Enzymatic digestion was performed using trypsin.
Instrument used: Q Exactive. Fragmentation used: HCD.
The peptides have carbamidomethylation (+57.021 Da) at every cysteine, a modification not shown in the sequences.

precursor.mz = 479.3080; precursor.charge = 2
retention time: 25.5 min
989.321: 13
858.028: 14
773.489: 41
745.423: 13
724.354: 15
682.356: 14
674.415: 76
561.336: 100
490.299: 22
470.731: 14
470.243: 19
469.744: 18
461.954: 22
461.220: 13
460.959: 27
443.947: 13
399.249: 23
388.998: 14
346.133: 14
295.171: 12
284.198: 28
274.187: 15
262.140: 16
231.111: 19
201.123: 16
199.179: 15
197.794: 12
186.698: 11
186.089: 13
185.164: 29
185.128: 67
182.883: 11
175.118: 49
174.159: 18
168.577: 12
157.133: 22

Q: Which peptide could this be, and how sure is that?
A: LAVIATTLR
Certainty: almost certain

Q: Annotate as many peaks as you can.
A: 175.118: y1; 490.299: y4; 561.336: y5; 674.415: y6; 773.489: y7; 185.128: b2; 284.198: b3; 157.133: a2

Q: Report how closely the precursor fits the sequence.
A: theoretical_mz=479.3082; error=-0.4 ppm.

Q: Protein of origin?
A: Probable cyclic nucleotide-gated ion channel 5 (LOC104235224, A0A1U7XJW8, Nicotiana sylvestris), residues 144 to 152 (not unique: other genes encoding it, 2).

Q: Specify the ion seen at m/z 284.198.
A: Ion: b3. m/z: 284.198. Corresponds to the first 3 residues (LAV), charge 1+.

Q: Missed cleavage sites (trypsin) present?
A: None present.